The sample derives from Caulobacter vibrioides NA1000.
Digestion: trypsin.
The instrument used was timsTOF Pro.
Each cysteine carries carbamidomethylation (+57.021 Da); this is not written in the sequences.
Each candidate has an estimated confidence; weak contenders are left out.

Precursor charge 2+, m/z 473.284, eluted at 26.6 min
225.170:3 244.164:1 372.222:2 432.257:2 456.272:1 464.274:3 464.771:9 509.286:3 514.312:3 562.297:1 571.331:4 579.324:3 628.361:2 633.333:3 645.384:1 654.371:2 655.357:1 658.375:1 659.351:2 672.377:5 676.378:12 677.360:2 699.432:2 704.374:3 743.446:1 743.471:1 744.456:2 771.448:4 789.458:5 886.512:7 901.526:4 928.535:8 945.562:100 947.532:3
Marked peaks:
| m/z | ion |
|---|---|
| 945.56 | p |
| 676.38 | y6 |
| 464.77 | p-NH3^2 |
| 672.38 | b6 |
| 789.46 | y7 |
| 571.33 | b5 |
| 771.45 | b7 |
| 579.32 | y5 |
| 464.27 | p-H2O^2 |
| 514.31 | b4 |
| 432.26 | y4 |
| 654.37 | b6-H2O |
| 659.35 | y6-NH3 |
| 562.30 | y5-NH3 |
| 655.36 | b6-NH3 |
| 658.38 | y6-H2O |
Potential peptides:
* RLPFGTVR (very high, 99%)
Calculated mass: 944.5556 Da
Explained intensity: 77%
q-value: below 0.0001
Source protein: PiuB-family transmembrane transporter (CCNA_03022, A0A0H3CDQ3)
Position in protein: 201-208
Species: Caulobacter vibrioides
Measured neutral mass: 944.553 Da
Stretches of unproven order: none